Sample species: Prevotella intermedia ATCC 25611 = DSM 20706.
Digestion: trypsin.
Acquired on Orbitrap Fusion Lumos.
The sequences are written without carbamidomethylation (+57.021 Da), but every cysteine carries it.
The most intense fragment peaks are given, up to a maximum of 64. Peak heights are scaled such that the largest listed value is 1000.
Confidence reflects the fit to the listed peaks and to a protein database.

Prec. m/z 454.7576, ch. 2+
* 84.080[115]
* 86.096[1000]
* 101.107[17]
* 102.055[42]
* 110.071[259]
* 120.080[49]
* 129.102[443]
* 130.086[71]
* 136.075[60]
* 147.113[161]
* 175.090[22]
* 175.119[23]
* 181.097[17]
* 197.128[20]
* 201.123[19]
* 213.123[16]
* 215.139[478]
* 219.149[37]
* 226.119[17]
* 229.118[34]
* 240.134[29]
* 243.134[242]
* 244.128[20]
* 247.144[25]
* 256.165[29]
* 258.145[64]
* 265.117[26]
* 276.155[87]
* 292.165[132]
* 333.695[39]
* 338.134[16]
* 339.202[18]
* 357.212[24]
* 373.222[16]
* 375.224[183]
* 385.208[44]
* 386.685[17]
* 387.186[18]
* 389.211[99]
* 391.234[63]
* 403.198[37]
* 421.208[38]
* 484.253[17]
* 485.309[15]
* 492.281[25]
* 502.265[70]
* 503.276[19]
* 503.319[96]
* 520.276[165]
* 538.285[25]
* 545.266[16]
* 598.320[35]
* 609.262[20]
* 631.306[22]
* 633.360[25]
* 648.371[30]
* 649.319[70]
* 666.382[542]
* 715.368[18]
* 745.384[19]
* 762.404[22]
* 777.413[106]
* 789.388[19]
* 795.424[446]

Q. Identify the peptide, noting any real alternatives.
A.
1) IEYKVEK, probability 0.99

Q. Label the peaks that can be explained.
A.
147.113 y1
276.155 y2
375.224 y3
503.319 y4
666.382 y5
333.695 y5^2+
795.424 y6
243.134 b2
633.360 b5
762.404 b6
129.102 y1-H2O
130.086 y1-NH3
258.145 y2-H2O
357.212 y3-H2O
485.309 y4-H2O
648.371 y5-H2O
777.413 y6-H2O
389.211 y6-H2O^2+
215.139 a2
201.123 internal VE-CO
229.118 internal VE
292.165 internal YK
391.234 internal YKV
403.198 internal EYK-H2O
421.208 internal EYK
520.276 internal EYKV
84.080 imm(K-NH3)
86.096 imm(L/I)
101.107 imm(K)
102.055 imm(E)
136.075 imm(Y)

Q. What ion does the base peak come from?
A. The identity of the m/z 86.096 peak is imm(L/I): the immonium ion of leucine or isoleucine.

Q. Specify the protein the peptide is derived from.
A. Ribosomal protein L11 methyltransferase (prmA, A0A2D3LL25), residues 68 to 74.

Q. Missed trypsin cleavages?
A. The sequence shows 1: after K4.